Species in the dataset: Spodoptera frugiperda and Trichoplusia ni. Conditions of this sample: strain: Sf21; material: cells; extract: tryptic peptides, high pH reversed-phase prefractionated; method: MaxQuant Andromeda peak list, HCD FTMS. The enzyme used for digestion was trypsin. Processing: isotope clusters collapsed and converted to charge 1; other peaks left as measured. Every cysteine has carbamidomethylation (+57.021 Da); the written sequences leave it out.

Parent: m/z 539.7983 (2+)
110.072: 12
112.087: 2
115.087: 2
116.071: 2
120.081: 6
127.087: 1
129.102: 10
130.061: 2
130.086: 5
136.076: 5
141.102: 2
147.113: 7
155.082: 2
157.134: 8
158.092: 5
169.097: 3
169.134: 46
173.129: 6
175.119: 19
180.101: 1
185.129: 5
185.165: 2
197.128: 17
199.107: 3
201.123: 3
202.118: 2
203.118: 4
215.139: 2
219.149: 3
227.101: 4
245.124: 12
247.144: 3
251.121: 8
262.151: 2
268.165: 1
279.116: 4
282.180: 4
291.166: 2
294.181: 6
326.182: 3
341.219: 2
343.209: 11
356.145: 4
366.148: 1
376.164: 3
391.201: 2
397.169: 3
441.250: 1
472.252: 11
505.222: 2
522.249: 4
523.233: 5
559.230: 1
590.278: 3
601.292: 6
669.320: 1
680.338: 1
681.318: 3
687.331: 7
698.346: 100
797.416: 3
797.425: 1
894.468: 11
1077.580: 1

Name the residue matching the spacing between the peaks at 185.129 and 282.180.
The interval measures 97.051 and matches proline (P), residue mass 97.053.

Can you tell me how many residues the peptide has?
It contains 10 residues.

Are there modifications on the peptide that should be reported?
No, none to report.

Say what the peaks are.
y6 (698.346), internal-PV-CO (169.134), y1 (175.119), internal-PV (197.128), y4 (472.252), y3 (343.209), y8 (894.468), a2 (157.134), internal-PVP (294.181), y5 (601.292), y1-NH3 (158.092), b2 (185.129), b3 (282.180), internal-PE (227.101), internal-PEE (356.145), internal-AP (169.097), internal-PE-CO (199.107), y3-NH3 (326.182), y7 (797.416), y6-NH3 (681.318), immonium R-NH3 (112.087), internal-AP-CO (141.102), internal-APV (268.165), y6-H2O (680.338)

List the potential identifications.
LAPVPEEPAR (very strong)

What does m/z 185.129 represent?
m/z 185.129 is b2: the first 2 residues (LA), charge 1+.

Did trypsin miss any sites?
No missed sites.

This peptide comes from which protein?
Kinesin-related protein 4 (LOC118263352, A0A9R0F4D2, Spodoptera frugiperda), residues 451 to 460 (not unique: other genes encoding it, 1).

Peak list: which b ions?
b2 and b3.